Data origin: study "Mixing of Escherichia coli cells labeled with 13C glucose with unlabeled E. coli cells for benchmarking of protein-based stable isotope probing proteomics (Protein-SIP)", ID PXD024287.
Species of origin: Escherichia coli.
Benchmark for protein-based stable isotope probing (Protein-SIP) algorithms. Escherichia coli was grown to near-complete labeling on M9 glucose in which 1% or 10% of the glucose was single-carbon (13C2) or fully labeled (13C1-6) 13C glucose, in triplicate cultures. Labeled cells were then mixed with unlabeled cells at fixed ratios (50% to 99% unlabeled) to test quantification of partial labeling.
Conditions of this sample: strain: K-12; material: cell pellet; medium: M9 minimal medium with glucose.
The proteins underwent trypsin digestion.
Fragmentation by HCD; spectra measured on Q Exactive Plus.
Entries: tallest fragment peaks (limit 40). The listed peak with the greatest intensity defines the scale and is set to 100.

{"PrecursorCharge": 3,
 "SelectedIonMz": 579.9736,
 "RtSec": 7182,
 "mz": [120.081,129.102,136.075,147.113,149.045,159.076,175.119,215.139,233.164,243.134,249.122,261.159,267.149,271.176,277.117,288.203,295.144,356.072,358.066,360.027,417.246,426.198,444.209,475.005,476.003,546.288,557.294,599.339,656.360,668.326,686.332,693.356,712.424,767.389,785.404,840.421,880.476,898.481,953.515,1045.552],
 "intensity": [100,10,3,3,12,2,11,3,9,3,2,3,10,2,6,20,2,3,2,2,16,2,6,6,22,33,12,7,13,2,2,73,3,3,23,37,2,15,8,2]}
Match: DAKELVELFFEEIR
P(correct): 99%
Modified residues: none
Monoisotopic mass: 1736.8985 Da
Precursor error: +0.3 ppm
Share of listed intensity explained: 85%
Bonds covered: 10 of 13
Protein match: Integration host factor subunit alpha (ihfA, P0A6X9)
Residues: 22-35
Precursor neutral mass: 1736.899 Da
Assigned peaks:
ion	m/z
y1	175.119
y2	288.203
y3	417.246
y4	546.288
y5	693.356
y6	840.421
y7	953.515
b4	444.209
b5	557.294
b6	656.360
b7	785.404
b8	898.481
b9	1045.552
y2-NH3	271.176
b4-H2O	426.198
b7-H2O	767.389
b8-H2O	880.476
a2	159.076
int(EL-CO)	215.139
int(LF-CO)	233.164
int(EL)	243.134
int(FE-CO)	249.122
int(LF)	261.159
int(FF-CO)	267.149
int(FE)	277.117
int(FF)	295.144
immonium F	120.081